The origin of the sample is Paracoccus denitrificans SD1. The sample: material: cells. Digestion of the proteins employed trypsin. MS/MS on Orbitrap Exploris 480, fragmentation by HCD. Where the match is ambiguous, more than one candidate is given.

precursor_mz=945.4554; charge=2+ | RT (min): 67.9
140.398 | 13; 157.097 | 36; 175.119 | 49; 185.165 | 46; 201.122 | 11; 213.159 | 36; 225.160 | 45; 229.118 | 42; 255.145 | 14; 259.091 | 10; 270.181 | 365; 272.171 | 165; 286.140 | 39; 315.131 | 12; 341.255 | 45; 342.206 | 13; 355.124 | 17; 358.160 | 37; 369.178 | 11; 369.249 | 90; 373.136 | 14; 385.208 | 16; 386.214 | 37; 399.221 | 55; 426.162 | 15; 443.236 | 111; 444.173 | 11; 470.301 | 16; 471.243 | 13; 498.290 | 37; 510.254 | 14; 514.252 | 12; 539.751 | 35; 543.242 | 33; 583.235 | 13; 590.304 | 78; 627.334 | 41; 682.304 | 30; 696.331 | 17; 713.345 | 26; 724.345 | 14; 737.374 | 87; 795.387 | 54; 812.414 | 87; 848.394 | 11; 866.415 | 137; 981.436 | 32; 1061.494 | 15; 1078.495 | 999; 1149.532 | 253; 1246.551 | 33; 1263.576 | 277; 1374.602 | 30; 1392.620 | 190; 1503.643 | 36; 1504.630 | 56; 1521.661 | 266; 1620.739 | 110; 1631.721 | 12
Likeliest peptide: GVIVEENAPDEFFGNPR (confident, 99%)
Modifications: none; Molecular formula: C84H124N22O28; Precursor error: +0.4 ppm; Cleavages seen: 15 of 16; Protein match: L-glutamate ABC transporter ATP-binding protein (Pden_5082, A1BC98); Residues: 216-232; Precursor neutral mass: 1888.896 Da
Fragment matches:
* 157.097 = b2
* 175.119 = y1
* 185.165 = internal VI-CO
* 201.122 = internal VE-CO
* 213.159 = internal VI
* 229.118 = internal VE
* 255.145 = y2-NH3
* 259.091 = internal EE
* 270.181 = b3
* 272.171 = y2
* 315.131 = internal ENA
* 341.255 = a4
* 355.124 = internal EEN-H2O
* 358.160 = internal VEE
* 369.249 = b4
* 373.136 = internal EEN
* 386.214 = y3
* 443.236 = y4
* 444.173 = internal EENA
* 470.301 = a5
* 471.243 = internal IVEE
* 498.290 = b5
* 539.751 = y9 2+
* 590.304 = y5
* 627.334 = b6
* 724.345 = b7-NH3
* 737.374 = y6
* 795.387 = b8-NH3
* 812.414 = b8
* 866.415 = y7
* 981.436 = y8
* 1078.495 = y9
* 1149.532 = y10
* 1246.551 = y11-NH3
* 1263.576 = y11
* 1374.602 = y12-H2O
* 1392.620 = y12
* 1503.643 = y13-H2O
* 1504.630 = y13-NH3
* 1521.661 = y13
* 1620.739 = y14